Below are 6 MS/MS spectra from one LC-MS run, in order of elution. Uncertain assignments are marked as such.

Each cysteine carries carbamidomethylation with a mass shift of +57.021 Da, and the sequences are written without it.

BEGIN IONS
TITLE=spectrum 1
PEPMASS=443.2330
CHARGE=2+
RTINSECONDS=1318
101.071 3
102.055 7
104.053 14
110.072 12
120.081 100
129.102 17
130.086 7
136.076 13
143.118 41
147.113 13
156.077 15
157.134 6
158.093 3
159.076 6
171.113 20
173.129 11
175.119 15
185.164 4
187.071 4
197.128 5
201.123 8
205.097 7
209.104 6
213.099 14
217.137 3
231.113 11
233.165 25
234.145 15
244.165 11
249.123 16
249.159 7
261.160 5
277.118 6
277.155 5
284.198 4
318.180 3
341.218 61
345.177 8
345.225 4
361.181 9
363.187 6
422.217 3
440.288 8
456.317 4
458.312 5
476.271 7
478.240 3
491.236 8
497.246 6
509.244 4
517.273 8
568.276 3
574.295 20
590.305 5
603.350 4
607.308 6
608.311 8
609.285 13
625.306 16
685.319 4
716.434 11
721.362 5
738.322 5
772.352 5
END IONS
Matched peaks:
  156.077 y1 +H
  213.099 y2 +G
  497.246 y6
  249.123 y6^2+
  568.276 y7 +A
  625.306 y8 +G
  261.160 b2 +IF
  318.180 b3 +G
  233.165 a2
  110.072 immonium H
  120.081 immonium F
Putative IDs:
1) IFGAGGGLGH (confidence 60%)
Precursor neutral mass: 884.451 Da

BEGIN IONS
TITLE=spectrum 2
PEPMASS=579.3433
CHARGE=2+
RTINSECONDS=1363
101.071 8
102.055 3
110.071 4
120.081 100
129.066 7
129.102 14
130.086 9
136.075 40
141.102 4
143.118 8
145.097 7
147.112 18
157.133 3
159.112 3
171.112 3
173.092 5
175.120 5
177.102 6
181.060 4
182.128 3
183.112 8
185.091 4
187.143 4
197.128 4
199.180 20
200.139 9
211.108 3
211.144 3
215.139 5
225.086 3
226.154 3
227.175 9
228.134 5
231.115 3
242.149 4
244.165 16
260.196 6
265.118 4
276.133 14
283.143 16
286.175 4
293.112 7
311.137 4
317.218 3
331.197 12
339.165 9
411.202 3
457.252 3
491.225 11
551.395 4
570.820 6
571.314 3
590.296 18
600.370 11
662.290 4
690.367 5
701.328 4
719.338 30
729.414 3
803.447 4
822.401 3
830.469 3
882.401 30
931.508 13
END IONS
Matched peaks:
  147.112 y1 +K
  317.218 y3 +VA
  600.370 y6 +PSV
  729.414 y7 +E
  931.508 y9 +TT
  227.175 b2 +LL
  129.102 y1-H2O
  130.086 y1-NH3
  200.139 y2-H2O
  457.252 y9-H2O^2+
  199.180 a2
  102.055 immonium E
Putative IDs:
1) LLTTEPSVVAK (confidence 90%)
Formula: C52H92N12O17
Explained intensity: 19%
Precursor neutral mass: 1156.672 Da

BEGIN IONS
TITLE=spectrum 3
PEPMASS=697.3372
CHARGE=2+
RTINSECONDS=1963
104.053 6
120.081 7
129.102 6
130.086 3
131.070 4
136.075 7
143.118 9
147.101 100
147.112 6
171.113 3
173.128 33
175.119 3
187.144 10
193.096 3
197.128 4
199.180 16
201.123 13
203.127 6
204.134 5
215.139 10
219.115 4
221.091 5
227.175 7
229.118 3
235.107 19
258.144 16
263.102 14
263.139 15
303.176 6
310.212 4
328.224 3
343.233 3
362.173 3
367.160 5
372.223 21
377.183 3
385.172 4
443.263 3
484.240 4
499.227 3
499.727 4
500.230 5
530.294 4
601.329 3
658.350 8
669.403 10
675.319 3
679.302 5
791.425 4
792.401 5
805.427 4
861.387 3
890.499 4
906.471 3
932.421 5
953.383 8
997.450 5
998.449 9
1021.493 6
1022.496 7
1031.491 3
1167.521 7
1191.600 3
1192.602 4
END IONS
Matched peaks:
  175.119 y1 +R
  303.176 y2 +Q
  675.319 y5 +WAD
  861.387 y7 +AD
  932.421 y8 +A
  1031.491 y9 +V
  215.139 b2 +TL
  362.173 b3 +M(+15.99)
  197.128 b2-H2O
  187.144 a2
  104.053 immonium M
Putative IDs:
1) TLM(+15.99)VAADWADQR selected as M+1 (confidence 85%)
Formula: C59H93N17O20S
Explained intensity: 11%
Precursor neutral mass: 1392.660 Da (M+1 peak)

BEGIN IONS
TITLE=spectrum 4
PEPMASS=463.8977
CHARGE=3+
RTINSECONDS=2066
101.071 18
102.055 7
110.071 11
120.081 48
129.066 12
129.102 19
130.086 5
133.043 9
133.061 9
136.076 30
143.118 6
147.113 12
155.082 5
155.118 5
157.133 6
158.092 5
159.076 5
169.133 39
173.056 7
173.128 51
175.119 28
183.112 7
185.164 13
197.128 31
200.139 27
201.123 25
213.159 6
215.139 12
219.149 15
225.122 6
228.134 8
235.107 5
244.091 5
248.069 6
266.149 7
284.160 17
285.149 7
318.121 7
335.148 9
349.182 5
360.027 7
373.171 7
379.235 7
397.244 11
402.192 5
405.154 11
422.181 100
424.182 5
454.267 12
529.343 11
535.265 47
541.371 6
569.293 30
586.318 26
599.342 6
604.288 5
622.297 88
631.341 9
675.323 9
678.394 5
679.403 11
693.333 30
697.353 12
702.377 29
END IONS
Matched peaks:
  175.119 y1 +R
  335.148 y2 +C
  422.181 y3 +S
  535.265 y4 +I
  622.297 y5 +S
  693.333 y6 +A
  197.128 b2 +PV
  284.160 b3 +S
  397.244 b4 +L
  454.267 b5 +G
  569.293 b6 +D
  697.353 b7 +Q
  158.092 y1-NH3
  318.121 y2-NH3
  405.154 y3-NH3
  604.288 y5-H2O
  675.323 y6-H2O
  402.192 y7-H2O^2+
  266.149 b3-H2O
  379.235 b4-H2O
  169.133 a2
  159.076 int AS
  173.056 int GD
  173.128 int SL-CO
  183.112 int SL-H2O
  201.123 int SL
  244.091 int DQ
  248.069 int SC
  373.171 int SLGD
  101.071 immonium Q
  133.043 immonium C(cam)
Putative IDs:
1) PVSLGDQASISCR (confidence 99%)
Formula: C56H96N18O21S
Explained intensity: 62%
Precursor neutral mass: 1388.671 Da

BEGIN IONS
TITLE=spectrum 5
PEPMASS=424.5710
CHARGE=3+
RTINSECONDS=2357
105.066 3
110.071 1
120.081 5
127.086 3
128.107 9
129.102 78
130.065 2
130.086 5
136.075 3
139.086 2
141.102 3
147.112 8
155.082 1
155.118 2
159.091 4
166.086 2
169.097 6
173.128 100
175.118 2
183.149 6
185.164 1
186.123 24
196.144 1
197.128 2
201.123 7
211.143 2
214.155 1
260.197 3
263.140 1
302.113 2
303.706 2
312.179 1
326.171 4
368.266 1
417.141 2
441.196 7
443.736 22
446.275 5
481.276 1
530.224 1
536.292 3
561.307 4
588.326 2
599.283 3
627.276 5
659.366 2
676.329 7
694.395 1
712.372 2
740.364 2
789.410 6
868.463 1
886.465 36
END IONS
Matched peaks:
  147.112 y1 +K
  260.197 y2 +L
  446.275 y3 +W
  561.307 y4 +D
  676.329 y5 +D
  789.410 y6 +L
  886.465 y7 +P
  443.736 y7^2+
  536.292 y9^2+ +GK
  201.123 b2 +SI
  129.102 y1-H2O
  130.086 y1-NH3
  173.128 a2
  183.149 int PL-CO
  186.123 int GK
  211.143 int PL
  302.113 int DW
  326.171 int PLD
  417.141 int DDW
  441.196 int PLDD
  530.224 int LDDW
  627.276 int PLDDW
  740.364 int PLDDWL
  159.091 immonium W
Putative IDs:
1) SIGKPLDDWLK (confidence 99%)
Formula: C59H94N14O17
Explained intensity: 84%
Precursor neutral mass: 1270.691 Da

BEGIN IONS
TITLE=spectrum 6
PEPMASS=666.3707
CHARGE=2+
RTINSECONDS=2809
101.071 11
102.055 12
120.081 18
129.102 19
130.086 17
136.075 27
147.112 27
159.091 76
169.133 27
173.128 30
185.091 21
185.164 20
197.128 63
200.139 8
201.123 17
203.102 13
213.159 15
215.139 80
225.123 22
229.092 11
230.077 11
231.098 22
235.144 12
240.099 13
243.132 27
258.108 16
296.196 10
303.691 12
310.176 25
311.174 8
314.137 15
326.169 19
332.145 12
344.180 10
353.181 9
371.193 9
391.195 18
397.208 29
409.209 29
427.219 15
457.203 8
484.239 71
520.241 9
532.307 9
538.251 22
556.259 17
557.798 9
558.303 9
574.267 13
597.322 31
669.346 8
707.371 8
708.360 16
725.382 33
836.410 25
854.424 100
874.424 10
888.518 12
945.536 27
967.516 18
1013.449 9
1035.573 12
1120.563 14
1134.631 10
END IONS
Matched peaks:
  147.112 y1 +K
  532.307 y5
  888.518 y9
  945.536 y10 +G
  201.123 b2 +SL
  129.102 y1-H2O
  130.086 y1-NH3
  557.798 y11-NH3^2+
  173.128 a2
  159.091 immonium W
  558.303 y11-NH3^2+ isotope
Putative IDs:
1) SLWGGSVINLGTK (confidence 85%)
Formula: C60H98N16O18
Explained intensity: 19%
Precursor neutral mass: 1330.727 Da

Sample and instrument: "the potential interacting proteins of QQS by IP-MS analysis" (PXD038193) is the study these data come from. Origin (species): Arabidopsis thaliana. Anthers at flower stages 12-15 were collected; proteins were immunoprecipitated via the FLAG or GFP tag and analysed by LC-MS/MS on an LTQ instrument. Enzyme: trypsin. Acquired on LTQ with HCD.